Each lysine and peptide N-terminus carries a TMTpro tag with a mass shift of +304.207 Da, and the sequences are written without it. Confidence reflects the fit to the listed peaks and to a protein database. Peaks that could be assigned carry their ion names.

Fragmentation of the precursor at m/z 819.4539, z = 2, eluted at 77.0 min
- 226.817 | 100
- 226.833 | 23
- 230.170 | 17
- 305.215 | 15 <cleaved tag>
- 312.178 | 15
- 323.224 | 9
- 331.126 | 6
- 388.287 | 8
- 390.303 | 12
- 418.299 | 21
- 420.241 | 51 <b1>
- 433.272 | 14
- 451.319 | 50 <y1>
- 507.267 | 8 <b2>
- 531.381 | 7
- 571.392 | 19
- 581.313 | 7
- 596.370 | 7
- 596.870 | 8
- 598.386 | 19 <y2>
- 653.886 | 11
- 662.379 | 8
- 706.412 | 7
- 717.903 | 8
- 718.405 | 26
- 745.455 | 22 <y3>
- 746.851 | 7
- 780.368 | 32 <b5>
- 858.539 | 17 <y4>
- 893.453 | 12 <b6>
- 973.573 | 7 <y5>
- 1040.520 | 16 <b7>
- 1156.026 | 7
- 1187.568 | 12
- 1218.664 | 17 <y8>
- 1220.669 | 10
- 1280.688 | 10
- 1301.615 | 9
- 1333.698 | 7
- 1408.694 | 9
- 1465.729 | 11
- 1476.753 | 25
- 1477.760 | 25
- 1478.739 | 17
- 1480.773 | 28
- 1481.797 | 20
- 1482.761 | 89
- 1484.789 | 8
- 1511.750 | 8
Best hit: N[+0.9840]SSADLFFK
Match confidence: secure, 99%
Modifications: deamidation on N1
Protein's organism: Bdellovibrio bacteriovorus
Neutral mass: 1636.893 Da
Residues whose order the peaks leave open: S3-A4

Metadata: The digestion used trypsin. The measurements were made on Orbitrap Fusion Lumos.